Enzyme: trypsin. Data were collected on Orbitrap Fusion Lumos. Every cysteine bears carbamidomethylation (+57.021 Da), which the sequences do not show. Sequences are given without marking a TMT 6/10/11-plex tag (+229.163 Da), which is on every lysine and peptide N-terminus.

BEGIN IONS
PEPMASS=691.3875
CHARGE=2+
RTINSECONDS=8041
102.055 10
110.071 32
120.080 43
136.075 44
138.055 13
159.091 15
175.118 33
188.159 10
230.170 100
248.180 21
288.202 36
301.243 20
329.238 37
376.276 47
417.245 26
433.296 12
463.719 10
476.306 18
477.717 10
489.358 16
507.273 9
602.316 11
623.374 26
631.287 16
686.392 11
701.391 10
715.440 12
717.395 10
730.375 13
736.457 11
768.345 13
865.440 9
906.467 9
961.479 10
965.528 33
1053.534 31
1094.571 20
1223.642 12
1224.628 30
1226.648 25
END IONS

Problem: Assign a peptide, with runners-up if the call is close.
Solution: VFFINDELR [0.99]

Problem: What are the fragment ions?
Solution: {"E immonium": 102.055, "F immonium": 120.080, "y(1)": 175.118, "whole tag": 230.170, "y(2)": 288.202, "a(1)": 301.243, "b(1)": 329.238, "y(3)": 417.245, "b(2)": 476.306, "b(3)": 623.374, "b(4)": 736.457, "y(7)": 906.467, "b(6)": 965.528, "y(8)": 1053.534, "b(7)": 1094.571}

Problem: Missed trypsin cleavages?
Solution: Missed cleavages: none.

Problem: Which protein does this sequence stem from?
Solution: Pleckstrin homology domain containing A7 (PLEKHA5, A0ABI7XND1), residues 72 to 80.

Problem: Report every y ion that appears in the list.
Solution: y1, y2, y3, y7 and y8.

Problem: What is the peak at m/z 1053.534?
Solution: Peak m/z 1053.534 -> y(8): the last 8 residues (FFINDELR), charge 1+.